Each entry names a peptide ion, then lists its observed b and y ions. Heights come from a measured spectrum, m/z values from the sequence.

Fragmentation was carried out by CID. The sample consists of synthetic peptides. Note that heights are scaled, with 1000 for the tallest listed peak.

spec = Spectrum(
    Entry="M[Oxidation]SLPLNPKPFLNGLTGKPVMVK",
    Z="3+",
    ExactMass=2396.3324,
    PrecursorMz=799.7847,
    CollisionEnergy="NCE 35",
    msms=[
    (235.075, 78, "b2"),
    (246.181, 7, "y2"),
    (287.175, 3, "y5(2+)"),
    (348.159, 343, "b3"),
    (351.223, 14, "y6(2+)"),
    (377.222, 21, "y3"),
    (379.733, 2, "y7(2+)"),
    (430.257, 59, "y8(2+)"),
    (445.212, 21, "b4"),
    (449.247, 8, "b8(2+)"),
    (476.290, 10, "y4"),
    (486.799, 18, "y9(2+)"),
    (497.773, 11, "b9(2+)"),
    (515.310, 38, "y10(2+)"),
    (558.296, 37, "b5"),
    (571.307, 24, "b10(2+)"),
    (572.331, 47, "y11(2+)"),
    (573.343, 218, "y5"),
    (628.873, 33, "y12(2+)"),
    (672.339, 100, "b6"),
    (701.438, 40, "y6"),
    (702.408, 48, "y13(2+)"),
    (713.382, 78, "b13(2+)"),
    (750.934, 298, "y14(2+)"),
    (758.459, 270, "y7"),
    (769.391, 68, "b7"),
    (814.981, 74, "y15(2+)"),
    (820.447, 28, "b15(2+)"),
    (848.958, 21, "b16(2+)"),
    (859.507, 345, "y8"),
    (863.508, 1000, "y16(2+)"),
    (897.486, 28, "b8"),
    (913.006, 45, "b17(2+)"),
    (920.529, 387, "y17(2+)"),
    (961.532, 52, "b18(2+)"),
    (972.591, 37, "y9"),
    (977.071, 149, "y18(2+)"),
    (994.539, 13, "b9"),
    (1029.613, 77, "y10"),
    (1076.587, 78, "b20(2+)"),
    (1126.121, 150, "b21(2+)"),
    (1141.607, 17, "b10"),
    (1143.655, 73, "y11"),
    (1254.692, 25, "b11"),
    (1256.740, 18, "y12"),
    (1368.734, 21, "b12"),
    (1403.808, 3, "y13"),
    (1425.756, 15, "b13"),
    (1500.861, 88, "y14"),
    (1538.840, 23, "b14"),
    (1628.956, 1, "y15"),
    (1639.888, 8, "b15"),
    (1696.909, 2, "b16"),
    (1726.008, 7, "y16"),
    (1825.004, 2, "b17"),
    (1840.051, 2, "y17")
]
)

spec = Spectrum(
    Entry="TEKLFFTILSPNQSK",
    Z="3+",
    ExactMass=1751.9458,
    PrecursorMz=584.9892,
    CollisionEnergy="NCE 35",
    msms=[
    (231.098, 20, "b2"),
    (234.145, 18, "y2"),
    (287.153, 64, "y5(2+)"),
    (310.176, 1, "b5(2+)"),
    (330.669, 106, "y6(2+)"),
    (359.193, 53, "b3"),
    (362.203, 15, "y3"),
    (383.710, 7, "b6(2+)"),
    (387.211, 172, "y7(2+)"),
    (434.234, 96, "b7(2+)"),
    (443.753, 49, "y8(2+)"),
    (472.277, 40, "b4"),
    (490.776, 317, "b8(2+)"),
    (494.277, 22, "y9(2+)"),
    (547.318, 905, "b9(2+)"),
    (567.811, 70, "y10(2+)"),
    (573.299, 780, "y5"),
    (619.345, 41, "b5"),
    (639.361, 7, "b11(2+)"),
    (641.346, 9, "y11(2+)"),
    (660.331, 1000, "y6"),
    (696.382, 39, "b12(2+)"),
    (697.888, 10, "y12(2+)"),
    (760.411, 65, "b13(2+)"),
    (761.935, 44, "y13(2+)"),
    (766.413, 56, "b6"),
    (773.415, 470, "y7"),
    (803.927, 53, "b14(2+)"),
    (826.456, 7, "y14(2+)"),
    (867.461, 154, "b7"),
    (886.499, 28, "y8"),
    (980.545, 264, "b8"),
    (987.547, 3, "y9"),
    (1093.629, 48, "b9"),
    (1134.615, 1, "y10"),
    (1180.661, 8, "b10"),
    (1391.757, 1, "b12")
]
)

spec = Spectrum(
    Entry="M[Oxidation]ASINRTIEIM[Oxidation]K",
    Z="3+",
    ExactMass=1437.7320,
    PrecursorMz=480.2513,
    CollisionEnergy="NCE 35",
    msms=[
    (147.113, 25, "y1"),
    (147.578, 25, "y2(2+)"),
    (204.120, 14, "y3(2+)"),
    (219.080, 250, "b2"),
    (268.641, 11, "y4(2+)"),
    (294.148, 19, "y2"),
    (306.112, 45, "b3"),
    (325.183, 22, "y5(2+)"),
    (345.174, 56, "b6(2+)"),
    (375.707, 23, "y6(2+)"),
    (407.232, 91, "y3"),
    (419.196, 22, "b4"),
    (452.239, 109, "b8(2+)"),
    (453.758, 604, "y7(2+)"),
    (516.761, 71, "b9(2+)"),
    (533.239, 15, "b5"),
    (536.275, 349, "y4"),
    (567.321, 337, "y9(2+)"),
    (610.837, 1000, "y10(2+)"),
    (646.356, 465, "y11(2+)"),
    (646.820, 465, "b11(2+)"),
    (649.359, 55, "y5"),
    (689.340, 14, "b6"),
    (750.407, 35, "y6"),
    (790.388, 15, "b7"),
    (903.472, 5, "b8"),
    (906.508, 4, "y7"),
    (1020.551, 1, "y8"),
    (1032.514, 25, "b9"),
    (1145.598, 5, "b10")
]
)

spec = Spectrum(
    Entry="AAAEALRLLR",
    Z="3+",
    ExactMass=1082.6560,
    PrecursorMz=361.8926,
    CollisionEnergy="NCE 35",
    msms=[
    (143.081, 78, "b2"),
    (175.119, 1, "y1"),
    (201.147, 2, "y3(2+)"),
    (214.119, 8, "b3"),
    (279.198, 2, "y4(2+)"),
    (288.203, 1, "y2"),
    (335.740, 8, "y5(2+)"),
    (342.195, 5, "b7(2+)"),
    (343.161, 9, "b4"),
    (371.258, 20, "y6(2+)"),
    (398.737, 1, "b8(2+)"),
    (401.287, 3, "y3"),
    (414.198, 1, "b5"),
    (435.780, 42, "y7(2+)"),
    (455.279, 1, "b9(2+)"),
    (471.298, 1000, "y8(2+)"),
    (506.817, 74, "y9(2+)"),
    (527.282, 1, "b6"),
    (557.388, 1, "y4"),
    (683.383, 1, "b7"),
    (796.468, 1, "b8")
]
)